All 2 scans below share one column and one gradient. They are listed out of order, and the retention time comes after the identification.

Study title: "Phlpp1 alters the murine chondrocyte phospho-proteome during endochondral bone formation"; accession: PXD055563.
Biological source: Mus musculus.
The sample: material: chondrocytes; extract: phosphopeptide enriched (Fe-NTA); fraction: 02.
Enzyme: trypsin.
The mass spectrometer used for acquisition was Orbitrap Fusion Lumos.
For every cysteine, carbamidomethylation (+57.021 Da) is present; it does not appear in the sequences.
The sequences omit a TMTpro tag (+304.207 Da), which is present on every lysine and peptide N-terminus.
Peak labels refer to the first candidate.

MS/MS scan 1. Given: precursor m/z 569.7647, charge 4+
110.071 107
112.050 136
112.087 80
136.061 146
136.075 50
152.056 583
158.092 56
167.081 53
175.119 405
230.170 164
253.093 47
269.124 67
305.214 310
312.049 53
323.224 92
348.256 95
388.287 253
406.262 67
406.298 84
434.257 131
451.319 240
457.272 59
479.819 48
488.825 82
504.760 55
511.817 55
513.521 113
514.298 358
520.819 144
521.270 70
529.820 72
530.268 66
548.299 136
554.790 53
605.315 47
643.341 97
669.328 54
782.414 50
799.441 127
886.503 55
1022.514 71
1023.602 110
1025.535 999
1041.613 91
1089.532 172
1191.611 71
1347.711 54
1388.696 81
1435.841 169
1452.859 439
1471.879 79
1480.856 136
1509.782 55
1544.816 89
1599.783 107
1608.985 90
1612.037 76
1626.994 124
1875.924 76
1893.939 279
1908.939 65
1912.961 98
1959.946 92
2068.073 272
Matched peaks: 112.087 -> imm(R-NH3) | 158.092 -> y1-NH3 | 175.119 -> y1 | 305.214 -> whole tag | 406.262 -> a1 | 434.257 -> b1 | 504.760 -> y8-NH3(2+) | 514.298 -> y4 | 554.790 -> y9-H3PO4(2+) | 643.341 -> y5 | 782.414 -> y6-NH3 | 799.441 -> y6 | 1025.535 -> y8
Rank 1: EM(ox)ADRM(ox)T(ph)PEREPLER
How sure: very high
Alternative assignments: none close
RT: 36.5 min

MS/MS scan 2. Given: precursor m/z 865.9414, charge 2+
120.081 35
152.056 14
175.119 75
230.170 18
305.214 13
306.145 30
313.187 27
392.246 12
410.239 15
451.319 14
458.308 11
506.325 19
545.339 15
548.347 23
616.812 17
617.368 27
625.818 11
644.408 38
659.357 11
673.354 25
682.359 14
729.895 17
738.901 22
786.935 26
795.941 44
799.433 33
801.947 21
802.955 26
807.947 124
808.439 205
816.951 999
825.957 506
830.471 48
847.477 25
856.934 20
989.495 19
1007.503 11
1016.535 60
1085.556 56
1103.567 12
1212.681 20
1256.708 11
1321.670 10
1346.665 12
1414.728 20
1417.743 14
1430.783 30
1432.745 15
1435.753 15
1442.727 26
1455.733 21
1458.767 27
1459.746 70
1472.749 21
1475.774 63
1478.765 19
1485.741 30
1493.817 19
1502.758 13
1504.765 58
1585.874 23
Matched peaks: 175.119 -> y1 | 305.214 -> whole tag | 392.246 -> b1 | 458.308 -> y4 | 545.339 -> y5 | 548.347 -> b2 | 616.812 -> b10-H3PO4(2+) | 617.368 -> b3-H3PO4 | 644.408 -> y6 | 673.354 -> b11-H3PO4(2+) | 729.895 -> b12-H3PO4(2+) | 816.951 -> precursor-H3PO4(2+) | 830.471 -> y8 | 856.934 -> precursor-H2O(2+) | 989.495 -> b7-H3PO4 | 1016.535 -> y10 | 1085.556 -> y11-H3PO4
Rank 1: SRS(ph)GEGEVSGLLR
How sure: very high
Alternative assignments: none close
RT: 67.1 min